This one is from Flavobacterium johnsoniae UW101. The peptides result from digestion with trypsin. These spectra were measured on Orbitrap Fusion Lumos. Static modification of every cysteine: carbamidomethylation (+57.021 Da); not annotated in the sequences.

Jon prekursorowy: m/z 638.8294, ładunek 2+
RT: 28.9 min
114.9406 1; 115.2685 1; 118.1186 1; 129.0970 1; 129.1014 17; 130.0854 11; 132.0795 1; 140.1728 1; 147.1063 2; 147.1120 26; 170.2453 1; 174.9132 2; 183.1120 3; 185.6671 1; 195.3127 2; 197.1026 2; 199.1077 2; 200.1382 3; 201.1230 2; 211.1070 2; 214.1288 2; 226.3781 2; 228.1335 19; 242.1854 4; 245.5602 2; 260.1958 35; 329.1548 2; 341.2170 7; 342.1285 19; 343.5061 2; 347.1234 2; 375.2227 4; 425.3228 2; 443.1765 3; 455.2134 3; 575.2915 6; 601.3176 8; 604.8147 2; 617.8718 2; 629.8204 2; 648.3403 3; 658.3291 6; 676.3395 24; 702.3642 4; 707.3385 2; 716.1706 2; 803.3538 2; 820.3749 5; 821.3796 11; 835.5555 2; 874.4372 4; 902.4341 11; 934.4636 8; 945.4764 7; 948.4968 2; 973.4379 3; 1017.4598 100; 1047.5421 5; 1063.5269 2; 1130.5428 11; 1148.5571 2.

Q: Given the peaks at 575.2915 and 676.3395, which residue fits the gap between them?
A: That is a gap of 101.0480, so it matches threonine (T) (residue mass 101.0477).

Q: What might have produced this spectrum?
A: GRDFVTPEDIK
Probability correct: 0.99

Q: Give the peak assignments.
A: 1017.4598 b9 | 260.1958 y2 | 147.1120 y1 | 676.3395 b6 | 342.1285 int(PED) | 129.1014 y1-H2O | 1130.5428 b10 | 130.0854 y1-NH3 | 902.4341 b8 | 601.3176 y5 | 658.3291 b6-H2O | 575.2915 b5 | 375.2227 y3 | 702.3642 y6 | 874.4372 a8 | 242.1854 y2-H2O | 443.1765 int(TPED) | 183.1120 int(VT-H2O) | 455.2134 int(PEDI) | 648.3403 a6 | 1063.5269 y9 | 948.4968 y8 | 329.1548 b3 | 214.1288 b2 | 199.1077 int(TP) | 629.8204 p-H2O(2+) | 201.1230 int(VT) | 197.1026 b2-NH3

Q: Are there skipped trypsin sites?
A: The missed-cleavage count is 1, with no cut after R2.

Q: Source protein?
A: ATPase associated with various cellular activities, AAA_3 (Fjoh_2229, A5FHS1), residues 288 to 298.

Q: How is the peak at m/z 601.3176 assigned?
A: Peak m/z 601.3176 -> y5: the last 5 residues (PEDIK), charge 1+.